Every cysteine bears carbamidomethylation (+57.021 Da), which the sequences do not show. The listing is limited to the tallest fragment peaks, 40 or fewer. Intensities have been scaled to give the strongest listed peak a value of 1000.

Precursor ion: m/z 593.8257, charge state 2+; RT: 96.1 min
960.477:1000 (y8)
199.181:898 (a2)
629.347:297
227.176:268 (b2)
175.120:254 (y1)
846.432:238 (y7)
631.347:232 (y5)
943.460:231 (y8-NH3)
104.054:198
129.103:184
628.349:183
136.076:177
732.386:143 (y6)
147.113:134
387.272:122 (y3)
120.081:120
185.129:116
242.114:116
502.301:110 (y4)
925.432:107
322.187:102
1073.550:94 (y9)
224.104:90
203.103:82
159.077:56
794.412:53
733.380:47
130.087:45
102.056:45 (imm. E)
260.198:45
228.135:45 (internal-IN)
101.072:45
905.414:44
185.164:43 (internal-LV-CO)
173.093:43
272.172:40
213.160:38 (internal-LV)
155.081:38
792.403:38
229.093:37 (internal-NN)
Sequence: IINNTEN(+0.98)LVR 99%
Mods: deamidation on N7
Formula: C50H87N15O18
Theoretical neutral mass: 1185.6354 Da
Error: +1.3 ppm
Explained intensity: 61%
Cleavages seen: 8 of 9
Protein match: Phosphoserine aminotransferase (PSAT1, Q9Y617)
Location: 52-61
Organism: Homo sapiens
Observed mass: 1185.637 Da

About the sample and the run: The sample is from Homo sapiens. Experimental condition: material: cells; extract: HLA class I bound peptides (immunoprecipitation); fraction: SCX fraction 1. The spectra were recorded with HCD fragmentation.